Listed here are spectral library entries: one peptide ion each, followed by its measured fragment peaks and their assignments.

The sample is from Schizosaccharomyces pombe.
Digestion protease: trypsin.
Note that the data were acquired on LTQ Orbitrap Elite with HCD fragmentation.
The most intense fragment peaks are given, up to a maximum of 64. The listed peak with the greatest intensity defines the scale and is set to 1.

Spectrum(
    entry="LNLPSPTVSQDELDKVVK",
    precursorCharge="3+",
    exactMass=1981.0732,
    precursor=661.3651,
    x=[129.102,147.113,183.112,185.092,200.139,211.108,228.115,228.134,246.183,296.197,341.218,393.251,464.252,473.344,482.263,547.280,547.962,569.294,585.654,603.803,643.331,646.346,649.683,651.346,651.838,655.689,698.853,720.891,729.396,748.384,757.398,764.410,772.912,777.908,804.923,812.435,821.437,830.494,869.473,877.979,926.490,935.006,945.523,1047.588,1160.617,1259.665,1396.660,1457.776],
    h=[0.018,0.015,0.031,0.018,0.064,0.070,0.012,0.591,0.016,0.038,0.118,0.017,0.015,0.025,0.012,0.010,0.049,0.011,0.049,0.011,0.015,0.011,0.013,0.029,0.035,0.021,0.013,0.013,0.233,0.017,0.011,0.011,0.132,0.012,0.012,0.055,1.000,0.011,0.013,0.199,0.013,0.037,0.017,0.010,0.036,0.014,0.012,0.015],
    ion=["y_1-H2O","y_1","","internal-PS","a_2","b_2-NH3","","b_2","y_2","","b_3","","","y_4","internal-PSPTV","","y_15+++","internal-PSPTVS","y_16+++","","","","","","","prec-NH3+++","","","y_13++","","","","y_14++","","","y_15-H2O++","y_15++","y_7","y_16-NH3++","y_16++","y_17-NH3++","y_17++","y_8","","y_10","","","y_13"]
)
Match probability: 0.99

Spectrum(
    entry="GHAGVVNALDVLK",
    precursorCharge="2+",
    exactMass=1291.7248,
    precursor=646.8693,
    x=[122.071,129.102,136.075,147.112,167.093,175.119,178.061,195.088,227.102,248.114,260.197,266.125,323.145,342.127,359.264,394.218,422.214,467.739,474.289,517.272,521.287,533.249,533.589,533.924,534.258,534.588,558.296,559.291,618.359,629.352,630.315,637.867,638.353,641.317,651.326,658.411,687.326,722.347,740.382,751.344,751.847,772.455,782.363,799.372,799.882,800.380,819.438,830.421,833.392,834.384,849.406,850.418,865.900,866.416,871.527,878.425,934.473,946.483,970.593,1027.615,1033.539,1096.560,1098.650,1146.627],
    h=[0.046,0.056,0.134,0.144,0.166,0.040,0.144,1.000,0.055,0.034,0.110,0.444,0.115,0.046,0.086,0.090,0.241,0.066,0.035,0.041,0.115,0.034,0.068,0.121,0.143,0.078,0.090,0.075,0.158,0.708,0.040,0.137,0.072,0.058,0.041,0.034,0.063,0.070,0.042,0.035,0.070,0.179,0.033,0.067,0.208,0.378,0.044,0.047,0.037,0.038,0.058,0.103,0.077,0.083,0.387,0.033,0.158,0.042,0.123,0.596,0.177,0.035,0.926,0.117],
    ion=["","y_1-H2O","","y_1","a_2","","","b_2","","b_3-H2O","y_2","b_3","b_4","","y_3","a_5","b_5","b_10++","y_4","b_11++","b_6","","","","","","","","y_12++","","","prec-H2O++","prec-NH3++","","","y_6","","","","","","y_7","","","","","b_9","","","","","","","","y_8","","b_10","","y_9","y_10","b_11","","y_11","b_12"]
)
Match probability: 0.99

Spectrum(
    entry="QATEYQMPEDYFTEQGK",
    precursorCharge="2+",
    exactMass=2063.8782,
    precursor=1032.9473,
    x=[134.838,172.108,200.103,204.134,228.099,231.096,284.123,292.129,301.149,319.106,332.193,390.145,394.166,395.155,412.182,413.166,421.173,430.193,447.254,461.181,461.237,522.220,548.234,562.283,565.262,575.249,576.230,593.257,610.281,653.261,686.268,690.361,703.302,704.293,709.351,721.315,730.284,777.389,834.340,835.329,852.356,872.414,873.399,890.476,987.444,1010.403,1014.929,1023.431,1023.939,1213.535,1316.574,1344.578,1445.627,1455.601,1472.639,1546.646,1602.667,1603.694,1635.695,1674.725,1675.692,1764.737,1765.700,1865.771],
    h=[0.048,0.040,0.091,0.052,0.030,0.044,0.038,0.042,0.048,0.037,0.062,0.060,0.032,0.049,0.062,0.116,0.031,0.089,0.057,0.051,0.027,0.044,0.029,0.089,0.028,0.040,0.135,0.097,0.026,0.025,0.024,0.046,0.060,0.105,0.053,0.118,0.024,0.116,0.076,0.100,0.164,0.071,0.024,0.052,0.054,0.027,0.047,0.065,0.434,1.000,0.054,0.409,0.040,0.074,0.186,0.034,0.032,0.102,0.162,0.043,0.029,0.060,0.028,0.072],
    ion=["","a_2","b_2","y_2","","internal-TE","b_3-NH3","internal-YQ","b_3","","y_3","","","","b_4-H2O","b_4-NH3","internal-EYQ","b_4","","","y_4","internal-TEYQ","","y_5","a_5","b_5-H2O","b_5-NH3","b_5","","","","","b_6-H2O","b_6-NH3","y_6","b_6","","","b_7-H2O","b_7-NH3","b_7","y_7","","","y_8","","","","prec-H2O++","y_10","","y_11","","y_12-NH3","y_12","","","","y_13","","","y_14","",""]
)
Match probability: 0.99

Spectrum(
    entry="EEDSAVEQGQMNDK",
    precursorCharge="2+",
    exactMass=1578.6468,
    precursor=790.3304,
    x=[147.113,175.071,203.066,213.087,229.118,231.098,241.082,256.093,259.092,262.140,274.103,356.109,373.171,374.119,376.182,385.135,387.188,403.144,415.144,425.130,443.140,461.151,468.173,484.206,486.183,496.167,502.215,504.193,507.223,514.177,532.188,568.226,585.252,586.242,595.232,603.262,613.247,618.260,631.257,635.281,675.276,692.303,742.290,760.299,781.323,781.824,802.351,803.335,820.361,870.342,888.358,914.367,915.354,931.395,932.384,945.386,949.404,1031.451,1048.471,1073.441,1102.483,1119.509,1206.540,1321.568],
    h=[0.040,0.035,0.023,0.041,0.020,0.131,0.157,0.044,0.149,0.086,0.048,0.186,0.045,0.088,0.146,0.047,0.018,0.044,0.033,0.228,0.193,0.065,0.038,0.031,0.045,0.300,0.052,0.054,0.167,0.401,0.204,0.020,0.041,0.023,0.022,0.035,0.149,0.018,0.139,0.065,0.022,0.480,0.045,0.065,0.042,0.046,0.031,0.138,0.334,0.020,0.038,0.047,0.021,0.110,0.103,0.018,1.000,0.053,0.600,0.021,0.021,0.212,0.134,0.228],
    ion=["y_1","internal-DS-CO","internal-DS","","internal-VE","a_2","b_2-H2O","internal-DSA-H2O","b_2","y_2","internal-DSA","b_3-H2O","internal-DSAV","b_3","y_3","","internal-SAVE","internal-EDSA","","","b_4-H2O","b_4","","","","","","a_5","y_4","b_5-H2O","b_5","","","","","a_6","b_6-H2O","y_5-NH3","b_6","y_5","y_6-NH3","y_6","b_7-H2O","b_7","prec-H2O++","prec-NH3++","y_7-H2O","y_7-NH3","y_7","b_8-H2O","b_8","","","y_8-H2O","y_8-NH3","b_9","y_8","y_9-NH3","y_9","b_10","y_10-NH3","y_10","y_11","y_12"]
)
Match probability: 0.99

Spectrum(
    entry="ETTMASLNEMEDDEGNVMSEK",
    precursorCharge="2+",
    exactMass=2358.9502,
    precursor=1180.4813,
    x=[147.113,276.156,296.124,304.134,314.134,332.145,363.186,369.176,445.176,463.188,494.227,506.228,516.211,534.222,585.232,593.298,603.242,621.251,627.281,645.285,698.317,707.335,716.330,734.332,764.359,813.345,830.365,831.358,848.362,893.399,914.375,941.384,949.386,959.411,977.420,1008.425,1014.897,1065.425,1090.430,1108.447,1123.457,1162.969,1163.456,1171.473,1171.978,1234.471,1252.497,1383.537,1385.517,1494.587,1512.582,1514.562,1609.575,1626.624,1739.711,1741.673,1809.713,1826.748,1848.671,1849.694,1866.689,1867.747,1897.773,1899.717],
    h=[0.097,0.082,0.052,0.058,0.236,0.229,0.516,0.127,0.253,0.151,0.495,0.062,0.276,0.275,0.142,0.130,0.232,0.156,0.086,0.089,0.163,0.102,0.243,0.102,0.282,0.052,0.056,0.058,0.096,0.150,0.061,0.054,0.072,0.149,0.236,0.194,0.061,0.054,0.060,0.058,0.340,0.121,0.066,0.098,0.231,0.057,0.461,0.561,0.057,0.094,0.410,0.055,0.078,1.000,0.329,0.082,0.094,0.651,0.060,0.076,0.074,0.095,0.282,0.052],
    ion=["y_1","y_2","","internal-TMA","b_3-H2O","b_3","y_3","","b_4-H2O","b_4","y_4","a_5","b_5-H2O","b_5","","y_5","b_6-H2O","b_6","","","","y_6","b_7-H2O","b_7","y_7","","b_8-H2O","b_8-NH3","","y_8","","","y_17++","b_9-H2O","b_9","y_9","y_18++","y_19++","","b_10","y_10","","","prec-H2O++","prec-NH3++","y_11-H2O","y_11","y_12","","y_13-H2O","y_13","","y_14-NH3","y_14","y_15","","y_16-NH3","y_16","","b_17-NH3","","","y_17",""]
)
Match probability: 0.99

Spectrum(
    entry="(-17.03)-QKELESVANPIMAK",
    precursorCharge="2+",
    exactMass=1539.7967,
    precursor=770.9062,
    x=[129.100,130.084,147.110,183.146,200.137,215.136,218.150,222.121,240.134,243.131,323.172,341.180,349.190,351.165,353.215,369.176,372.175,399.225,408.219,454.265,462.274,464.250,480.208,482.260,491.750,498.215,537.267,540.268,559.327,575.282,582.818,583.312,584.306,593.295,596.813,611.303,662.326,673.370,680.327,698.336,742.370,744.407,751.389,761.901,762.889,779.391,797.403,843.475,850.428,868.441,930.507,964.479,965.459,982.483,1041.525,1059.550,1172.632,1174.612,1175.591,1192.620,1301.675,1306.644,1323.659,1394.703],
    h=[0.115,0.030,0.131,0.024,0.022,0.022,0.281,0.028,0.301,0.024,0.038,0.021,0.284,0.177,0.021,0.365,0.034,0.020,0.023,0.144,0.033,0.037,0.129,0.421,0.034,0.022,0.030,0.044,0.377,0.021,0.084,0.133,0.024,0.105,0.050,0.419,0.034,0.271,0.057,0.130,0.023,0.646,0.021,0.292,0.037,0.108,0.179,0.291,0.052,0.081,1.000,0.020,0.058,0.245,0.023,0.570,0.237,0.021,0.034,0.120,0.147,0.026,0.114,0.061],
    ion=["","y_1-NH3","y_1","","y_2-H2O","","y_2","b_2-H2O","b_2","","","a_3","y_3","b_3-H2O","","b_3","internal-ELE","","","a_4","y_4","b_4-H2O","","b_4","b_9++","","","b_10++","y_5","","","a_5","","b_5-H2O","b_11++","b_5","","y_6","b_6-H2O","b_6","","y_7","","prec-H2O++","","b_7-H2O","b_7","y_8","b_8-H2O","b_8","y_9","b_9-H2O","b_9-NH3","b_9","","y_10","y_11","b_11-H2O","b_11-NH3","b_11","y_12","b_12-NH3","b_12","b_13"]
)
Match probability: 0.99